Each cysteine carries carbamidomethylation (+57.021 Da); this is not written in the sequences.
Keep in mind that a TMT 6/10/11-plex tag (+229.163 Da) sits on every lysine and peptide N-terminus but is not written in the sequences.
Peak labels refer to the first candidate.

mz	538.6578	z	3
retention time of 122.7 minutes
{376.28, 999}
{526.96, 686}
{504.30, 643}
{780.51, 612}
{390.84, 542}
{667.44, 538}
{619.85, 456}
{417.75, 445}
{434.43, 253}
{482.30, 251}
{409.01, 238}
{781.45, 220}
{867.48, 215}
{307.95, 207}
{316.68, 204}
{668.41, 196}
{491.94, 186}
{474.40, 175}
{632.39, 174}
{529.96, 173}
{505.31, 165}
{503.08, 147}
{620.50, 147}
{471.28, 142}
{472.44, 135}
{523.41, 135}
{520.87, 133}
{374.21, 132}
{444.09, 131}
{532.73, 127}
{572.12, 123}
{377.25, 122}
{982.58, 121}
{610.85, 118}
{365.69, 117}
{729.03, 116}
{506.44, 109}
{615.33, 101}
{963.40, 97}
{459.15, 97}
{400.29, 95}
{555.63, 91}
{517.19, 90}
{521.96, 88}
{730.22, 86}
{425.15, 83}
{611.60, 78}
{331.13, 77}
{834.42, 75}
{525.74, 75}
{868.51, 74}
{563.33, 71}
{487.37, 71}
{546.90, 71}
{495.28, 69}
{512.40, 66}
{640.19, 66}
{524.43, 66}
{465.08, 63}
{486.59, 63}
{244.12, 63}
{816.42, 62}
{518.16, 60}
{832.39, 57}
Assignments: 376.28 = y(1), 504.30 = y(2), 632.39 = y(3), 316.68 = y(3)^2+, 374.21 = y(4)^2+, 834.42 = y(5), 417.75 = y(5)^2+, 474.40 = y(6)^2+, 471.28 = b(2), 667.44 = b(4), 780.51 = b(5), 390.84 = b(5)^2+, 867.48 = b(6), 434.43 = b(6)^2+, 982.58 = b(7), 491.94 = b(7)^2+, 619.85 = b(9)^2+, 487.37 = y(2)-NH3, 615.33 = y(3)-NH3, 816.42 = y(5)-H2O, 563.33 = y(8)-H2O^2+, 546.90 = b(8)-H2O^2+, 610.85 = b(9)-H2O^2+, 532.73 = prec-H2O^3+, 377.25 = y(1) isotope, 505.31 = y(2) isotope, 668.41 = b(4) isotope, 781.45 = b(5) isotope, 868.51 = b(6) isotope
Peptide: QLPVLSDQQK, 99%
Calculated monoisotopic mass: 1612.9554 Da
Error: -2.4 ppm
Intensity explained: 63%
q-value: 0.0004
Organism: Mus musculus
Neutral mass: 1612.952 Da

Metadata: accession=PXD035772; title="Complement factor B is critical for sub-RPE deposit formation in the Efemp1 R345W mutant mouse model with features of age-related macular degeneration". The specimen is from Mus musculus. Peptides were generated by digestion with trypsin. Fragmentation: CID; instrument: Orbitrap Fusion Lumos. Fragments were measured at unit resolution, so match them within 0.5 m/z.